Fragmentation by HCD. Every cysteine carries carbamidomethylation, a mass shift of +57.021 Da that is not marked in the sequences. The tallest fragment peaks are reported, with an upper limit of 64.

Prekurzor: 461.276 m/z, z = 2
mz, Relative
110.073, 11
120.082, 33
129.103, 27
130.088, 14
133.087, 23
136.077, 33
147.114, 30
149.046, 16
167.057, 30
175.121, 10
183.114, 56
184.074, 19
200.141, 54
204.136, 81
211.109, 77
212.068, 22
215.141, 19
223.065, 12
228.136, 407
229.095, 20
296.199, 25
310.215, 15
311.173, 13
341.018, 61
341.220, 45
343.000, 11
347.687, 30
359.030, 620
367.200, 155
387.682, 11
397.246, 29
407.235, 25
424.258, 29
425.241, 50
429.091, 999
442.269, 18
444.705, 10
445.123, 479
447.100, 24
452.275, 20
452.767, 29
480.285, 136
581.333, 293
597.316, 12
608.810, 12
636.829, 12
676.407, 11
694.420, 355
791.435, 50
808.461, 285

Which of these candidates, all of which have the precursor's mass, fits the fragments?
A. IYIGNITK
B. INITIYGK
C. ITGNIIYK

INITIYGK, listed as B.

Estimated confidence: 99%
Fragment annotation: {"129.103": "y1-H2O", "130.088": "y1-NH3", "136.077": "imm Y", "147.114": "y1", "200.141": "a2", "204.136": "y2", "211.109": "b2-NH3", "215.141": "internal-IT", "228.136": "b2", "341.220": "b3", "367.200": "y3", "424.258": "b4-H2O", "425.241": "b4-NH3", "442.269": "b4", "452.275": "parent-H2O(2+)", "452.767": "parent-NH3(2+)", "480.285": "y4", "581.333": "y5", "676.407": "y6-H2O", "694.420": "y6", "791.435": "y7-NH3", "808.461": "y7"}